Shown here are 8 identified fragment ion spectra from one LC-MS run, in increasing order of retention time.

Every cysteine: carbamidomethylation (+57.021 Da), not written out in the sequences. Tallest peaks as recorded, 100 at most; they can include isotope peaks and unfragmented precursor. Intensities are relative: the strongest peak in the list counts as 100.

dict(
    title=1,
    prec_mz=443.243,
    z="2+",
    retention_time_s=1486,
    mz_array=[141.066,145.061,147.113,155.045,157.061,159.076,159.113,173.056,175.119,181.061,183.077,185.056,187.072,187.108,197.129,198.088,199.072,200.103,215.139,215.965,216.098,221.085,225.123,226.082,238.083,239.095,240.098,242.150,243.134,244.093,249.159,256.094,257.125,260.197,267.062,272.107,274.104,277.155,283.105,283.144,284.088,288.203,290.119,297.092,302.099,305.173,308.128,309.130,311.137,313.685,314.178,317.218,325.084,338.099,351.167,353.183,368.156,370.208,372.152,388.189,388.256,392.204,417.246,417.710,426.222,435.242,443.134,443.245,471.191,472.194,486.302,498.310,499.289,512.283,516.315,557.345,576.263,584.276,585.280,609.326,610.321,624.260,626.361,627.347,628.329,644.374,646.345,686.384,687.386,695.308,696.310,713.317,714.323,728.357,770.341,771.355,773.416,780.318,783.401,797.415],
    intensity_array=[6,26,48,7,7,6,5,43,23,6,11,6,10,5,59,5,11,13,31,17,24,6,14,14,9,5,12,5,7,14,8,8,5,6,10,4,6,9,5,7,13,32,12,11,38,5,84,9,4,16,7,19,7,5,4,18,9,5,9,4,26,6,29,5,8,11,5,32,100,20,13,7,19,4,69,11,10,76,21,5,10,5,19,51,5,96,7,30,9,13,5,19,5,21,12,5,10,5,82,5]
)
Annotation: prec++ (443.25), y2 (288.20), y6 (686.38), y1 (175.12), y4 (486.30), b2 (200.10), y5 (557.35), b2-NH3 (183.08), y6 13C (687.39), y7-NH3 (797.42), b3-H2O (311.14)
Rank 1: AQEAPTLR, 90%
Likely co-fragmented peptide: NEQVEIR, 2+, precursor 444.23. Ions: b2 (244.09), b3 (372.15), y3 (417.25), y4 (516.32), y5 (644.37), y6 (773.42)

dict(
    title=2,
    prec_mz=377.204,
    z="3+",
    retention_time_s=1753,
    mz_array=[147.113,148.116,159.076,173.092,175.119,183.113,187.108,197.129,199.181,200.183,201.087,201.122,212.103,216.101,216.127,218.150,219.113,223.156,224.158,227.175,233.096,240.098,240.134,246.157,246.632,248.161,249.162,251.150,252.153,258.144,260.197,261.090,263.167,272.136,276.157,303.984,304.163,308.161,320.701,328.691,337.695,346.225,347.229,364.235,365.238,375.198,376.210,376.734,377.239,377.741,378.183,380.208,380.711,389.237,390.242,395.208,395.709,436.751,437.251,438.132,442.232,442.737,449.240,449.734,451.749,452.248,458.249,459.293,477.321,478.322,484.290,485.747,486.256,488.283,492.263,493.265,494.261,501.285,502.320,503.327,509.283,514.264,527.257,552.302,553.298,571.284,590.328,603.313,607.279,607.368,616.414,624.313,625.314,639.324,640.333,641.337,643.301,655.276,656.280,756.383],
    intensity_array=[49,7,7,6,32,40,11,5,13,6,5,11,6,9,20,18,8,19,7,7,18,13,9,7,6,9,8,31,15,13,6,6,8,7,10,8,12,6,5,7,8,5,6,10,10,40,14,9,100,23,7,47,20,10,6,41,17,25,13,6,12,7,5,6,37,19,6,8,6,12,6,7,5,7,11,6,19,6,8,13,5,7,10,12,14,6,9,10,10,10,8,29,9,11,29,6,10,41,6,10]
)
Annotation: y6++ (380.21), y3 (375.20), y1 (175.12), b5-H2O (624.31), y7++ (436.75), y6++ 13C (380.71), b2-H2O (240.10), y7++ 13C (437.25), y2 (304.16), y8-NH3++ (492.26), y5 (603.31), b5-H2O 13C (625.31), y4 (488.28), b4-H2O (509.28)
Rank 1: EQIRDLAER, 99%

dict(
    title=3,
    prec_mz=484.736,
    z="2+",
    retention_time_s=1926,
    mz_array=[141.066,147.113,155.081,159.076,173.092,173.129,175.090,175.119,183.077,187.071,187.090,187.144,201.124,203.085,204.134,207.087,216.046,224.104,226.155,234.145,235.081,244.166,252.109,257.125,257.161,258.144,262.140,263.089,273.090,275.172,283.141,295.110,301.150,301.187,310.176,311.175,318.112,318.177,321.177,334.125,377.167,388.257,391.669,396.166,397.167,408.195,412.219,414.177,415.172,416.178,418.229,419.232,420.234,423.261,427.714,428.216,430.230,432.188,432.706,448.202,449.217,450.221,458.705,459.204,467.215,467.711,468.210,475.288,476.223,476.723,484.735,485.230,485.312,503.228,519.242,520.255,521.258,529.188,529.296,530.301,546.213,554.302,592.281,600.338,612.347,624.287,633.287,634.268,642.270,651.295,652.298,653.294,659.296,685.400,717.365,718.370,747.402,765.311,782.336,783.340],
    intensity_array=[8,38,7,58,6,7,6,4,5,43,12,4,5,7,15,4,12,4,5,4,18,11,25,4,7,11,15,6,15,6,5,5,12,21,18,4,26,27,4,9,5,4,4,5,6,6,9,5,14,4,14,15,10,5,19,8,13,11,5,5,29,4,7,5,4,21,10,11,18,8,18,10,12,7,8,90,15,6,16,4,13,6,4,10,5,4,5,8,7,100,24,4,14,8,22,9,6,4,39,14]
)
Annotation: y1 (147.11), b2 (252.11), y5 (717.37), y6++ (427.71), prec++ (484.74), prec-NH3++ (476.22), b2-NH3 (235.08), y2 (310.18), b5 (659.30), b3 (415.17), b4 (546.21), y5 13C (718.37), y6++ 13C (428.22), prec-NH3++ 13C (476.72), b5-NH3 (642.27), y4 (554.30), b3-H2O (397.17), int YML (408.20), b4-NH3 (529.19), y3 (423.26), b3 13C (416.18)
Rank 1: NHYMLYK, 99%
Likely co-fragmented peptide: DAMMAMNGK, 2+, precursor 484.70. Ions: b2 (187.07), y2 (204.13), b3 (318.11), y3 (318.18), y4 (449.22), y5 (520.26), y6 (651.30), y7 (782.34)

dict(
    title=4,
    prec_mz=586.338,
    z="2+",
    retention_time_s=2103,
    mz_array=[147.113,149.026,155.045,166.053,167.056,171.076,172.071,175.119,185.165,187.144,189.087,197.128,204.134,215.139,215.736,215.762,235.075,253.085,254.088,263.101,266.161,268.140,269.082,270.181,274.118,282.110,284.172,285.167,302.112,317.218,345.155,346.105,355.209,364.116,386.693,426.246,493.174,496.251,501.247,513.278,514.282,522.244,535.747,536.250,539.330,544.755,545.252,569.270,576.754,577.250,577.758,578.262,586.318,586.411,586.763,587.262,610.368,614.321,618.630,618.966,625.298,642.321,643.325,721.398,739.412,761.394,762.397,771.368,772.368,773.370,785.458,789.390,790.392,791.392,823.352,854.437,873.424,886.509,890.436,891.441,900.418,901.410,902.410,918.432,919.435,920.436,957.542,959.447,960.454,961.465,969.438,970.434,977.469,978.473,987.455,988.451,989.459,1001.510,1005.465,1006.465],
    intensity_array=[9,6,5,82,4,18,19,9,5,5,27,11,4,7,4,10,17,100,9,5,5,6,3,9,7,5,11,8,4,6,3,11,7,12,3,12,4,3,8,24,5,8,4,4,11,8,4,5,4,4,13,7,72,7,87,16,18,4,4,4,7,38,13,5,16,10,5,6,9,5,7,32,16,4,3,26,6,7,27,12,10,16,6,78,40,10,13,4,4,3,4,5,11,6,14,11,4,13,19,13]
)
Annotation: y10 (957.54), b2-H2O (197.13), y1 (147.11), b2 (215.14), y8 (785.46), y9 (886.51), a2 (187.14)
Rank 1: LTATGQVASPVK, 90%

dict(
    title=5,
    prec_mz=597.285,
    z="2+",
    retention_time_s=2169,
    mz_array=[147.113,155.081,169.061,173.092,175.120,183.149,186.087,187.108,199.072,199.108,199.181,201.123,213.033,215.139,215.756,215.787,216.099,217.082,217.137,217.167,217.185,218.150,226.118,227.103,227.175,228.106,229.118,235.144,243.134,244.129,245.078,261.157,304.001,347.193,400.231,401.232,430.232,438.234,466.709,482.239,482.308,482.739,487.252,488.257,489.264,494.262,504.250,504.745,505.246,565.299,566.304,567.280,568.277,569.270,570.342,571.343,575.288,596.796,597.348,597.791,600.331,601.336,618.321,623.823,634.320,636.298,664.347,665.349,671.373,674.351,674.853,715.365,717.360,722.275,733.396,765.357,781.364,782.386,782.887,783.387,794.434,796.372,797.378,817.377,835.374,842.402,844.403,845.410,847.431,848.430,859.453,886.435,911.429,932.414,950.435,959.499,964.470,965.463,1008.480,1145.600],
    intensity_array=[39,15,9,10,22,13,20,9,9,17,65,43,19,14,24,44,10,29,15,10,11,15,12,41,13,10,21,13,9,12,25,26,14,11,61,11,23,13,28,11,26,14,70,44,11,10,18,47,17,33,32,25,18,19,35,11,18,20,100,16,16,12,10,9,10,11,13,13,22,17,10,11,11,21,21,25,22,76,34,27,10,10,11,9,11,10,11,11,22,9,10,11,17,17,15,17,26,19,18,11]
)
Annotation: y3 (400.23), y5 (570.34), a2 (217.08), b2 (245.08), y7 (847.43), y1 (175.12), y6 (733.40), y3 13C (401.23), y5 13C (571.34), y7 13C (848.43)
Rank 1: DETNYGIPQR picked at isotope +1, 85%

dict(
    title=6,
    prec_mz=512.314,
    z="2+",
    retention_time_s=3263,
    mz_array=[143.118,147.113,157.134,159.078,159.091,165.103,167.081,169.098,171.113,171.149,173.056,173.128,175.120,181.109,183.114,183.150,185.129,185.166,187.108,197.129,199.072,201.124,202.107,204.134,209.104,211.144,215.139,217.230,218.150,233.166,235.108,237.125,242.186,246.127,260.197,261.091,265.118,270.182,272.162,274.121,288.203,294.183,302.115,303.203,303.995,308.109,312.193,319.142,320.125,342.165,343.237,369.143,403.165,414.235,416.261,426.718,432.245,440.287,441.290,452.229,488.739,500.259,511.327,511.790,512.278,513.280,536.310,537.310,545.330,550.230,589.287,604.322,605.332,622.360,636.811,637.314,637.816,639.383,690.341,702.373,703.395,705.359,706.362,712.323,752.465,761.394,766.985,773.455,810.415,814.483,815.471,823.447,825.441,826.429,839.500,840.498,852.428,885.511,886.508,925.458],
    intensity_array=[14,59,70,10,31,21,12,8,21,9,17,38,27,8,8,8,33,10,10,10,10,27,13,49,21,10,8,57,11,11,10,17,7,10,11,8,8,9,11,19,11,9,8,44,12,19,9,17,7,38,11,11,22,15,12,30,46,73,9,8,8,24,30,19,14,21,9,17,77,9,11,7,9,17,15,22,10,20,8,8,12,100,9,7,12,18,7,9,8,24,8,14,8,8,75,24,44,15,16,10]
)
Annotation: y8 (839.50), y4 (440.29), a2 (157.13), y1 (147.11), b2 (185.13), y8 13C (840.50), y6 (639.38), y6-NH3 (622.36), y7 (752.47), y3 (343.24), b3 (272.16), y4 13C (441.29), int PPV (294.18)
Rank 1: ALSLQAPPVK, 99%
Likely co-fragmented peptide: GDFCIEVGK, 2+, precursor 512.74. Ions: b2 (173.06), y2 (204.13), y3 (303.20), b3 (320.13), y4 (432.25), y5 (545.33), y6 (705.36), y7 (852.43)

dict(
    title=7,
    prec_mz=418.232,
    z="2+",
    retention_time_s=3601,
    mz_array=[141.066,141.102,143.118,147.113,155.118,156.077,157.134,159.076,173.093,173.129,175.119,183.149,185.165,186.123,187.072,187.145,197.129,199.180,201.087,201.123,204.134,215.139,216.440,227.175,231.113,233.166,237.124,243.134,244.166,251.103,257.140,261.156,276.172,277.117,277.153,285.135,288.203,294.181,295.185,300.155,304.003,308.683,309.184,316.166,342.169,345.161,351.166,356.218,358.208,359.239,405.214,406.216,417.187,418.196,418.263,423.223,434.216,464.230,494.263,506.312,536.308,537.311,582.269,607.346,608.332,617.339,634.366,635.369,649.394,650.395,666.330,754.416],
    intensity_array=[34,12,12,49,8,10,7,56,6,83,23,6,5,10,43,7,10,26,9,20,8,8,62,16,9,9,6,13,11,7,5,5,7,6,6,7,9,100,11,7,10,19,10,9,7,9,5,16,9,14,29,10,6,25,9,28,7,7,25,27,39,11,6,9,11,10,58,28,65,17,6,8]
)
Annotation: y2 (294.18), y5 (649.39), a2 (159.08), y1 (147.11), b2 (187.07), y4 (536.31), y3-H2O (405.21), y3 (423.22), y5 13C (650.40), int ELL (356.22), y2 13C (295.19), y4 13C (537.31), y3-H2O 13C (406.22), y2-H2O (276.17), b3 (300.16), y2-NH3 (277.15)
Rank 1: GELLEFK, 98%

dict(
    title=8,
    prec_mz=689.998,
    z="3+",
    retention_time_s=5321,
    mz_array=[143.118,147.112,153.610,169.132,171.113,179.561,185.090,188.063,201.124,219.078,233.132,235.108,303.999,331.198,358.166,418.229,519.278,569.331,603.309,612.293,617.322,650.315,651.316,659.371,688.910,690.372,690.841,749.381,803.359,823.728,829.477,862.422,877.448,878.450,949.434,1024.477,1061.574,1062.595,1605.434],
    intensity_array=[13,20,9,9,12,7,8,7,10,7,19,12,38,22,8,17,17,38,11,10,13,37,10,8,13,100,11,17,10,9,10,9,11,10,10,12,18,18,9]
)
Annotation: y6 (650.32), y3 (331.20), y1 (147.11), y7 (749.38), y5 (519.28), y4 (418.23), a2 (143.12), b2 (171.11), y9 (1024.48), y8 (877.45), y6 13C (651.32), y18++ (949.43), y8 13C (878.45)
Rank 1: VAPADGFSDLAM[Oxidation]QVMTSPSK, 90%

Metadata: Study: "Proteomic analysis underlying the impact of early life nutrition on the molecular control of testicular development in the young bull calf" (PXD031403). The sample was sourced from Bos taurus. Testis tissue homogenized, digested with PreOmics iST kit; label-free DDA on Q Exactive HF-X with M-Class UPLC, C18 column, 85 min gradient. The sample: material: testes parenchyma. The digestion used trypsin. The method of fragmentation was HCD.